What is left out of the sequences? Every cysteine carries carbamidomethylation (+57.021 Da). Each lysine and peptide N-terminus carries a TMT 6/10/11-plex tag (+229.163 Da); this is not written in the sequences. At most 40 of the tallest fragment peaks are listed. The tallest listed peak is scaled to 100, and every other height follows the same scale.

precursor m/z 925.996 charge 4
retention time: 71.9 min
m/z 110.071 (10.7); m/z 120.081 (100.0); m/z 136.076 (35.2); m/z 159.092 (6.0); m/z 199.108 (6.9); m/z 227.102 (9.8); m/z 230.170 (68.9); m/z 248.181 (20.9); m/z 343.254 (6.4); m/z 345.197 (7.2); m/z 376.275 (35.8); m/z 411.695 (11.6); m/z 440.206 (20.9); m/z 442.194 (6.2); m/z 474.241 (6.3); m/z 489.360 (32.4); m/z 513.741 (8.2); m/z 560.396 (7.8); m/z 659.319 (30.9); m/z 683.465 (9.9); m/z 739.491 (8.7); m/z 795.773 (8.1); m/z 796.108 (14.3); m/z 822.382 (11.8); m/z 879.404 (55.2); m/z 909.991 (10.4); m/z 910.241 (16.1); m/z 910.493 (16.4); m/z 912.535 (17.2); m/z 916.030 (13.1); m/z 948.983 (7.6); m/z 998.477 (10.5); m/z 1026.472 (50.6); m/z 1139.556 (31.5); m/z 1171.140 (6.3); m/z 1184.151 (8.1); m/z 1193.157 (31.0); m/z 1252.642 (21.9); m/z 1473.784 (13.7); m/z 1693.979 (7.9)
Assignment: DEGQYGFLLPESQIKPTCEETM(+15.99)LAIK
Confidence: high
PTMs: oxidation on M22
Monoisotopic mass: 3699.9348 Da
Explained intensity: 75%
Cleavages seen: 11 of 25
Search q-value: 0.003
Observed mass: 3699.955 Da
Order taken from the database: G3-Q4, P10-L23
Fragment annotation:
- 120.081: imm F
- 136.076: imm Y
- 199.108: PT internal
- 227.102: PE internal
- 230.170: intact tag
- 345.197: b1
- 376.275: y1
- 442.194: PESQ internal
- 474.241: b2
- 489.360: y2
- 560.396: y3
- 659.319: b4
- 822.382: b5
- 879.404: b6
- 909.991: p-CH4SO++++
- 910.241: p-CH4SO++++ isotope
- 910.493: p-CH4SO++++ 2nd isotope
- 912.535: PESQIK internal
- 998.477: a7
- 1026.472: b7
- 1139.556: b8
- 1252.642: b9
- 1473.784: y11-CH4SO

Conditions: The analysed material came from Oreochromis niloticus niloticus. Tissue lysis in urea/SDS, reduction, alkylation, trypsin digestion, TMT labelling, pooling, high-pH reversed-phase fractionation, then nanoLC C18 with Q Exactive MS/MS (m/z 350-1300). Sample conditions: fraction: 10. Digestion protease: trypsin. The instrument was Q Exactive, and the fragmentation method was HCD.